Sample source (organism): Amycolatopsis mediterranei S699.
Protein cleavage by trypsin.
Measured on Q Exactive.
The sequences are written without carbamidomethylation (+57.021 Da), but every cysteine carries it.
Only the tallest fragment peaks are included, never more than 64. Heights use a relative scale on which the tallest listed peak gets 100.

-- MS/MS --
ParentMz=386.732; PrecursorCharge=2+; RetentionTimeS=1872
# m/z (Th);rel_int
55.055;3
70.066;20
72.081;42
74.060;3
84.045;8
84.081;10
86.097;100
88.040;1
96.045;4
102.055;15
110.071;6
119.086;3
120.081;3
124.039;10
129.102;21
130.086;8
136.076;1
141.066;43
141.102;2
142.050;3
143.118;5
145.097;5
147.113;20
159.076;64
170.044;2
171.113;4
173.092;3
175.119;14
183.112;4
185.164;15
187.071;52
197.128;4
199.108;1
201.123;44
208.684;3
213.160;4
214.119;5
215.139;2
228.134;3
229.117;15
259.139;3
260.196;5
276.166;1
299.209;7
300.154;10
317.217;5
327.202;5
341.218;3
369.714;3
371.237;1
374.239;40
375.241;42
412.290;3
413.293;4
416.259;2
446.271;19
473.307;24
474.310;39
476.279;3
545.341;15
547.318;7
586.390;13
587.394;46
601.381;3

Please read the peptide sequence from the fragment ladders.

Given a precursor m/z of 386.732 and a charge of 2+, the neutral mass equals 771.449 Da.

With water plus a proton (19.018) as the starting point, the y ladder from the C-terminus reads:
y1 147.113: +128.095 = K
y2 260.196: +113.083 = L/I
y3 317.217: +57.021 = G
y4 374.239: +57.022 = G
y5 473.307: +99.068 = V
y6 586.390: +113.083 = L/I
Subtracting the last y ion from MH+: 186.07 = a gap that fits W, or A + D, or E + G (order open)

b series | from N-terminus | start H+ (1.007):
b 187.071: +186.064 = a gap that fits W, or A + D, or E + G (order open)
b 300.154: +113.083 = L/I

Together the steps give <gap 186.064>LVGGLK, with each open stretch written as its mass. Any L could be I.

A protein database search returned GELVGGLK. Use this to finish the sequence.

186.064 = GE (calculated 186.064)
The whole peptide comes to 771.449 Da, against 771.449 measured.

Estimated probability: 0.99
Fragment ions:
| m/z | ion |
|---|---|
| 147.11 | y1 |
| 260.20 | y2 |
| 317.22 | y3 |
| 374.24 | y4 |
| 473.31 | y5 |
| 586.39 | y6 |
| 187.07 | b2 |
| 300.15 | b3 |
| 129.10 | y1-H2O |
| 130.09 | y1-NH3 |
| 299.21 | y3-H2O |
| 159.08 | a2 |
| 143.12 | int. GL-CO |
| 171.11 | int. GL |
| 185.16 | int. LV-CO |
| 213.16 | int. LV |
| 214.12 | int. VGG |
| 228.13 | int. GGL |
| 327.20 | int. LVGG |
| 72.08 | Imm-V |
| 84.05 | Imm-E-H2O |
| 84.08 | Imm-K-NH3 |
| 86.10 | Imm-L/I |
| 102.06 | Imm-E |